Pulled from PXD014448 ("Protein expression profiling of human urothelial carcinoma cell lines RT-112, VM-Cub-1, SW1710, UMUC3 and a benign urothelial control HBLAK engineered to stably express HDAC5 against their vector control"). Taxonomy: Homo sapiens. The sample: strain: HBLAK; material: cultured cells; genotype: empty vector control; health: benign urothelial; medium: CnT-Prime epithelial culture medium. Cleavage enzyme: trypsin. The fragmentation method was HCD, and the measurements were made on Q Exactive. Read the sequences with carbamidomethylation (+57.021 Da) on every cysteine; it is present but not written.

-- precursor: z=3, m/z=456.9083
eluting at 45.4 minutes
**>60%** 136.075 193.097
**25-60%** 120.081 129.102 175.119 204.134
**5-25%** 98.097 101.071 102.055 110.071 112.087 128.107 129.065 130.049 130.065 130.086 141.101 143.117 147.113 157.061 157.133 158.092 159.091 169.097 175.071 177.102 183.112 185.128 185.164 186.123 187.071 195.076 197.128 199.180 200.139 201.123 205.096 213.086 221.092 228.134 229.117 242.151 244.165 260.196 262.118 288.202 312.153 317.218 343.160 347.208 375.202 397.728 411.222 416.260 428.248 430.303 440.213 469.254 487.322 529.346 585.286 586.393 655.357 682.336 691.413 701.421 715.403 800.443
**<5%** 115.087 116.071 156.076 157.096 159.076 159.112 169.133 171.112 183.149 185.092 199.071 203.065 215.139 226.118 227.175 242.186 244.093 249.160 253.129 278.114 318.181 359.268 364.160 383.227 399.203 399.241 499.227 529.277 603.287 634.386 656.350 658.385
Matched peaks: {"101.07": "Imm-Q", "102.06": "Imm-E", "112.09": "Imm-R-NH3", "158.09": "y1-NH3", "169.13": "a2", "175.12": "y1", "197.13": "b2", "288.20": "y2", "312.15": "b3", "383.23": "a4", "399.24": "y3-NH3", "411.22": "b4", "416.26": "y3", "529.28": "y9(2+)", "529.35": "y4", "658.39": "y5", "715.40": "y6"}
Leading candidate: VPDVQDGELQLR (very likely, 90%)
Chemical formula: C58H97N17O21 | Calculated monoisotopic mass: 1367.7045 Da | Share of listed intensity explained: 18% | Cleavages seen: 9 of 11 | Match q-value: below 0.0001 | Precursor neutral mass: 1367.703 Da